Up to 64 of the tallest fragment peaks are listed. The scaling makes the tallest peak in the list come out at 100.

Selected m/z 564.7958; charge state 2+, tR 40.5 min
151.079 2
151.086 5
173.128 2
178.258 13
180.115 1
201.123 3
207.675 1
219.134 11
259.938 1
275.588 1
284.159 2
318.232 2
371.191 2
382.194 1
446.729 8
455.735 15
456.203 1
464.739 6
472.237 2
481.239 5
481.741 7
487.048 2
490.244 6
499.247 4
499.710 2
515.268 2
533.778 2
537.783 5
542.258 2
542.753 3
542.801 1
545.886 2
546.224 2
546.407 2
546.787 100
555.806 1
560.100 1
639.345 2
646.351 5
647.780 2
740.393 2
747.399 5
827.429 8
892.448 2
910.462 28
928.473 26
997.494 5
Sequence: VTTSTRTYSL, 99%
Elemental formula: C48H81N13O18 | Theoretical neutral mass: 1127.5823 Da | Share of listed intensity explained: 45% | Cleavages seen: 9 of 9 | Protein: Vimentin (VIM, P08670) | Protein's organism: Homo sapiens | Neutral mass: 1127.577 Da
Explained peaks: y2 at 219.134 | y3 at 382.194 | y5 at 639.345 | y6 at 740.393 | y7 at 827.429 | y8 at 928.473 | y8++ at 464.739 | y9++ at 515.268 | b2 at 201.123 | b6 at 646.351 | b7 at 747.399 | b8 at 910.462 | b8++ at 455.735 | b9 at 997.494 | b9++ at 499.247 | b3-H2O at 284.159 | b4-H2O at 371.191 | b5-H2O at 472.237 | b8-H2O at 892.448 | b8-H2O++ at 446.729 | a2 at 173.128

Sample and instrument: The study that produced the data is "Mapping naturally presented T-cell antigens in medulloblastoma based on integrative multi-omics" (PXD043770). The material is from Homo sapiens. Recorded for this sample: material: brain tumor tissue; clinical group: medulloblastoma; extract: HLA class I immunoprecipitation (W6/32). Enzyme: none (no digestion step). Spectra were acquired by CID fragmentation; the instrument was Orbitrap Fusion Lumos.